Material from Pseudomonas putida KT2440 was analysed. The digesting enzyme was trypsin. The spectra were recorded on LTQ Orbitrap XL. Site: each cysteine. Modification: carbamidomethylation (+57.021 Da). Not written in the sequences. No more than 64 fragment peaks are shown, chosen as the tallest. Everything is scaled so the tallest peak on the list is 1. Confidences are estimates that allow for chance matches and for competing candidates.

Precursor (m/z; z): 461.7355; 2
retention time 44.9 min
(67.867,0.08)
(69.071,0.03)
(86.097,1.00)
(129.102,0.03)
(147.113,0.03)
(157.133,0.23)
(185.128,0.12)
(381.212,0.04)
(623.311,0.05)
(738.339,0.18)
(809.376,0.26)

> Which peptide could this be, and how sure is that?
IADNQSFK (confident, 99%)

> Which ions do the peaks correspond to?
86.097 is imm(L/I), 129.102 is y1-H2O, 147.113 is y1, 157.133 is a2, 185.128 is b2, 381.212 is y3, 623.311 is y5, 738.339 is y6, 809.376 is y7

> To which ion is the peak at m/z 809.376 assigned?
It is y7 at m/z 809.376: the last 7 residues (ADNQSFK), charge 1+.

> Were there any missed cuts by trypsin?
Zero missed sites.

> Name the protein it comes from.
Outer-membrane porin E (oprE, Q88R99), residues 237 to 244.